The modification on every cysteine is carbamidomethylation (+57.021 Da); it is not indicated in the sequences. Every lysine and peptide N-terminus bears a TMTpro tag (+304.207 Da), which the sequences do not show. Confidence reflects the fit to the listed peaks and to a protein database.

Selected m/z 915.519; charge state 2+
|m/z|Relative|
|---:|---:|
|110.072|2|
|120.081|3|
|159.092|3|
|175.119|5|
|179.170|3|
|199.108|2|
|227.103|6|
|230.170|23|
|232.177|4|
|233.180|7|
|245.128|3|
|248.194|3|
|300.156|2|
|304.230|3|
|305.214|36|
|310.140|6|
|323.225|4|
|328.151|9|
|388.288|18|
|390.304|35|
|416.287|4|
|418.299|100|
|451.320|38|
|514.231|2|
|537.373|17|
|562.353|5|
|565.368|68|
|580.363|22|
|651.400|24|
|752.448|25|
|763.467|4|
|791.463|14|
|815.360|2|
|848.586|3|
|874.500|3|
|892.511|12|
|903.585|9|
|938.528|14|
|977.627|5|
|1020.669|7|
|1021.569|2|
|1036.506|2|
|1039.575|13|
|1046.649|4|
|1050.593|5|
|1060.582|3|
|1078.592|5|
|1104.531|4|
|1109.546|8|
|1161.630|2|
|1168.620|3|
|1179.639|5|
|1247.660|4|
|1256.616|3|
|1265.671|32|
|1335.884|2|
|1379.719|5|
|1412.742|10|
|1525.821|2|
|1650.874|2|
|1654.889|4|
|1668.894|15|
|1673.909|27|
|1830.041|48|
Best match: LFPETWTAEK
Conf.: secure, 99%
Mods: only the fixed ones
Chemical formula: C74[13C]14H134N14[15N]4O23
Protein match: NADH dehydrogenase [ubiquinone] 1 alpha subcomplex assembly factor 4 (NDUFAF4, Q9P032)
Organism: Homo sapiens
Precursor neutral mass: 1829.023 Da
Peak identities: 120.081 is immonium F | 159.092 is immonium W | 199.108 is PE-28 internal | 227.103 is PE internal | 245.128 is FP internal | 305.214 is tag ion | 310.140 is PET-18 internal | 328.151 is PET internal | 390.304 is a1 | 418.299 is b1 | 451.320 is y1 | 514.231 is PETW internal | 537.373 is a2 | 562.353 is y2-18 | 565.368 is b2 | 580.363 is y2 | 651.400 is y3 | 752.448 is y4 | 763.467 is a4 | 791.463 is b4 | 874.500 is b5-18 | 892.511 is b5 | 938.528 is y5 | 1021.569 is y6-18 | 1039.575 is y6 | 1050.593 is a6 | 1060.582 is b6-18 | 1078.592 is b6 | 1161.630 is b7-18 | 1168.620 is y7 | 1179.639 is b7 | 1247.660 is y8-18 | 1265.671 is y8 | 1379.719 is b9 | 1412.742 is y9 | 1830.041 is p

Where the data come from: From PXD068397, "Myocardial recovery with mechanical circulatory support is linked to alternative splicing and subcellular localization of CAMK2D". Source species: Homo sapiens. The protein sample was treated with trypsin for digestion. Acquired on Q Exactive HF-X. Fragments with a clear isotope pattern were recalculated as singly charged ions.